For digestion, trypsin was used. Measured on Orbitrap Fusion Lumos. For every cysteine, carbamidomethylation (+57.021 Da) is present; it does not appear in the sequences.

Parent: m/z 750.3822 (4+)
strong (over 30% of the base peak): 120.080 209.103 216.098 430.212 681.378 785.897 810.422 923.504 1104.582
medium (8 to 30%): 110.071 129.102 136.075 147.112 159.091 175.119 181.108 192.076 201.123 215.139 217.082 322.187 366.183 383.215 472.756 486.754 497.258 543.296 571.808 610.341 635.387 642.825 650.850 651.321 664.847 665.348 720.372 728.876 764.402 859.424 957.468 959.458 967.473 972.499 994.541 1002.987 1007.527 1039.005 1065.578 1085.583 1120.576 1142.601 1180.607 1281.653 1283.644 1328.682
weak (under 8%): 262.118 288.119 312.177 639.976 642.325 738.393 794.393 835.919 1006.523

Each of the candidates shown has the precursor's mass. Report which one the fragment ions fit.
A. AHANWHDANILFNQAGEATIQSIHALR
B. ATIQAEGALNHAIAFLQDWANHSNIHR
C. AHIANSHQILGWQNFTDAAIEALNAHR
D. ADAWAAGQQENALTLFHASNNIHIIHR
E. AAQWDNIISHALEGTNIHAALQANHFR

Option C.

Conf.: 99%
Assigned peaks:
- 810.422: y7+
- 209.103: b2+
- 681.378: y6+
- 430.212: b8++
- 923.504: y8+
- 120.080: imm. F
- 785.897: b14++
- 994.541: y9+
- 1281.653: y12+
- 571.808: b11++
- 1065.578: y10+
- 497.258: y4+
- 322.187: b3+
- 610.341: y5+
- 1180.607: y11+
- 728.876: b13++
- 486.754: b9++
- 543.296: b10++
- 859.424: b8+
- 175.119: y1+
- 159.091: imm. W
- 1085.583: b10+
- 665.348: b12++ 13C
- 110.071: imm. H
- 664.847: b12++
- 972.499: b9+
- 967.473: b17++
- 383.215: y3+
- 181.108: a2+
- 217.082: int TD
- 1142.601: b11+
- 957.468: y17++
- 1002.987: b18++
- 1328.682: b12+
- 366.183: b7++
- 312.177: y2+
- 835.919: y15++
- 262.118: int NF
- 288.119: int TDA